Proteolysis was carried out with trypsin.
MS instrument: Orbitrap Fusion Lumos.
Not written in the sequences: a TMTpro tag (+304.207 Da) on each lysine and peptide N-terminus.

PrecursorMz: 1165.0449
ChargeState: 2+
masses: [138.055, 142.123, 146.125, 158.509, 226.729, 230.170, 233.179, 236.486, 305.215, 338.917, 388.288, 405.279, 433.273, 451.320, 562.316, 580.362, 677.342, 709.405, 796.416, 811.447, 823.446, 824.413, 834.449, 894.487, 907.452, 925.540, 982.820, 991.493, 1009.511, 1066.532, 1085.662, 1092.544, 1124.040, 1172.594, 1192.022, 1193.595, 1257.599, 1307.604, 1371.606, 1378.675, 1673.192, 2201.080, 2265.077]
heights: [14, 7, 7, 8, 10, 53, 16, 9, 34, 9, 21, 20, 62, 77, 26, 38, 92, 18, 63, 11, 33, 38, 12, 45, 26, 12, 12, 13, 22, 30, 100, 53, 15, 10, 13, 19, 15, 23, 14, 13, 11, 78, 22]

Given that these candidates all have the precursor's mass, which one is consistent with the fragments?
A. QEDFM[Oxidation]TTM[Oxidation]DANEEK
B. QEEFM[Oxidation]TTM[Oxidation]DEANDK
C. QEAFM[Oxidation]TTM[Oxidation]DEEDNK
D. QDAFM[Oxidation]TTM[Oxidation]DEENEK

Choice A (QEDFM[Oxidation]TTM[Oxidation]DANEEK).

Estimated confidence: 99%
Peak assignments:
677.342  b3
451.320  y1
796.416  a4
433.273  b1
1092.544  y7-64
894.487  y5
580.362  y2
824.413  b4
305.215  tag ion
823.446  y4
562.316  b2
907.452  b5-64
1009.511  y6
405.279  a1
1193.595  y8-64
709.405  y3
1257.599  y8
1371.606  b9-64
991.493  y6-18